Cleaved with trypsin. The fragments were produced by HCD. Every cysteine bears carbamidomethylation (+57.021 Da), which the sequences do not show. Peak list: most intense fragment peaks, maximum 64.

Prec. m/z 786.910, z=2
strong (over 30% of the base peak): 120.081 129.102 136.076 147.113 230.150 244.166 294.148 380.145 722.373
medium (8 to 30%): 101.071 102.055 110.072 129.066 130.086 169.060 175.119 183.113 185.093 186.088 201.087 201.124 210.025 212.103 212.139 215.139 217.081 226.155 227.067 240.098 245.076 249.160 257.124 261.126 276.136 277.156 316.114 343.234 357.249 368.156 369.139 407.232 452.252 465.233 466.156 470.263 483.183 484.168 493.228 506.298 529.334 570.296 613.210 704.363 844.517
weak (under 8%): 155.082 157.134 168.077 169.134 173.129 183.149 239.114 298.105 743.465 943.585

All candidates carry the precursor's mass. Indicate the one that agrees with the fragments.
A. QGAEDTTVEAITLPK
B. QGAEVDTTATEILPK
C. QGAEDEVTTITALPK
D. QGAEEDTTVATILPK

(C)
b and y ions matched to peaks: 5 for A, 5 for B, 9 for C and 6 for D.

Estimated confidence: confident
What each peak is: {"147.113": "y1", "244.166": "y2", "357.249": "y3", "529.334": "y5", "743.465": "y7", "844.517": "y8", "943.585": "y9", "186.088": "b2", "257.124": "b3", "129.102": "y1-18", "130.086": "y1-17", "226.155": "y2-18", "168.077": "b2-18", "169.060": "b2-17", "239.114": "b3-18", "240.098": "b3-17", "368.156": "b4-18", "369.139": "b4-17", "483.183": "b5-18", "484.168": "b5-17", "613.210": "b6-17", "101.071": "a1", "298.105": "int AED-18", "316.114": "int AED", "102.055": "E immonium"}